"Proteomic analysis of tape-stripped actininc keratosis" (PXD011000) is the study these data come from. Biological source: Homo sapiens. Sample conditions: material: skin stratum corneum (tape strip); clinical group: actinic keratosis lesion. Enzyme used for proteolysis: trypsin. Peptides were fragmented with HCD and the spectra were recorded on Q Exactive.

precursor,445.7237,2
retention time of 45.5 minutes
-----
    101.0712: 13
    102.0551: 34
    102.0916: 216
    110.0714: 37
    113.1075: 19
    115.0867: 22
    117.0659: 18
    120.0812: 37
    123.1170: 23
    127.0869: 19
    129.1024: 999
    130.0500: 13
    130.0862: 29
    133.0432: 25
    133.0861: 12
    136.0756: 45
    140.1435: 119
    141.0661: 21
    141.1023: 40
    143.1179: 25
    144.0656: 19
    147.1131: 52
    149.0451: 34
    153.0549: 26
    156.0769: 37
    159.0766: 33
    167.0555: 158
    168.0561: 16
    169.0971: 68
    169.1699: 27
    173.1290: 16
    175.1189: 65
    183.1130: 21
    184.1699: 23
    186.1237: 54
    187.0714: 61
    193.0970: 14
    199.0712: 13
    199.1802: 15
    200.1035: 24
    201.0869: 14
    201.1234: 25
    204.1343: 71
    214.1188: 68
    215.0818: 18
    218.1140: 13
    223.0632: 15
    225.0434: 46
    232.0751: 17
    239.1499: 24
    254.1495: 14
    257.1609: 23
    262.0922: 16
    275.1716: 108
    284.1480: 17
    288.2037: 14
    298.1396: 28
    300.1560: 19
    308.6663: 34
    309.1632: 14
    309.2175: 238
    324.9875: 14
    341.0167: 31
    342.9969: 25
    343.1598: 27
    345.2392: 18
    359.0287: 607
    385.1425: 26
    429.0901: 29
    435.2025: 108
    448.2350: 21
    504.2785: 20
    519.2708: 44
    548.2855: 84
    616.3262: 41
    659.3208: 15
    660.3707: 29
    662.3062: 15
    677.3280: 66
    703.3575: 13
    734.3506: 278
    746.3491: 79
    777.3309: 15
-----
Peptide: (+57.02)-VGELC(+57.02)AGK (fairly high)
Mods: carbamidomethylation on the N-terminus and carbamidomethylation on C5 | Monoisotopic mass: 889.4328 Da | Error: +0.1 ppm | From protein: Vinculin (VCL, P18206) | Location: 309-316 | Protein's organism: Homo sapiens | Precursor neutral mass: 889.433 Da | Order not fixed by the main ion series: none
Fragment ions: 147.1131 y1, 204.1343 y2, 275.1716 y3, 435.2025 y4, 548.2855 y5, 677.3280 y6, 734.3506 y7, 214.1188 b2, 343.1598 b3, 130.0862 y1-17, 257.1609 y3-18, 659.3208 y6-18, 129.1024 a1, 186.1237 a2, 300.1560 internal GEL, 102.0551 imm(E), 133.0432 imm(C(cam))